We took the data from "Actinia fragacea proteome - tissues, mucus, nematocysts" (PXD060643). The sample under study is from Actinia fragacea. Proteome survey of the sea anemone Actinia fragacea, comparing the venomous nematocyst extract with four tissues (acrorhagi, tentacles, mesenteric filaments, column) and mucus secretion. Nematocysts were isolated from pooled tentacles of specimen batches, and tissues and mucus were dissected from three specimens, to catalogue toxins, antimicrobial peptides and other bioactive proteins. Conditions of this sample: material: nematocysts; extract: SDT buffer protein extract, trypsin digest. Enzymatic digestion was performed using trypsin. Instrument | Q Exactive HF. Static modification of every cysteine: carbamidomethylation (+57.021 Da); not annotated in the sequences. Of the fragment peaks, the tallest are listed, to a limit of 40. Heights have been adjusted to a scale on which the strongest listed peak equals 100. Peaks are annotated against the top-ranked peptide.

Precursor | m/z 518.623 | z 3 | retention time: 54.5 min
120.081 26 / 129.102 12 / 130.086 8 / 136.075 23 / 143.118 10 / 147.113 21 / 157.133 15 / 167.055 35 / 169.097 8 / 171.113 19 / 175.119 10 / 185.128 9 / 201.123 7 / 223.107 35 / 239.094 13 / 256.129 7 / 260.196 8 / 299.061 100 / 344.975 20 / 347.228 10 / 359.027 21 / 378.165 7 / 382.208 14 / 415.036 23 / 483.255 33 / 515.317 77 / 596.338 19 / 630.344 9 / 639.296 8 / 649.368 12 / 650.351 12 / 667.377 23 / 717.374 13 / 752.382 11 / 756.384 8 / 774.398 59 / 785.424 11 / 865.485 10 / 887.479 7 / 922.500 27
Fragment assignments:
147.113,y_1 +K
260.196,y_2 +L
347.228,y_3 +S
515.317,y_5 +PA
630.344,y_6 +D
717.374,y_7 +S
774.398,y_8 +G
887.479,y_9 +L
483.255,b_5
596.338,b_6 +L
667.377,b_7 +A
129.102,y_1-H2O
130.086,y_1-NH3
201.123,y_4-NH3++
756.384,y_8-H2O
649.368,b_7-H2O
650.351,b_7-NH3
171.113,a_2
157.133,internal AL-CO
169.097,internal PA
185.128,internal AL
256.129,internal PAS
382.208,internal PVNA
Peptide matches:
- TPVNALALGSDPASLK | confident
Modifications: none | Elemental formula: C68H116N18O23 | Matched intensity: 51% | Backbone bonds with an ion: 10 of 15 | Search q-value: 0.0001 | Source protein: Talin-2-like (LOC116304195, A0A6P8IU60)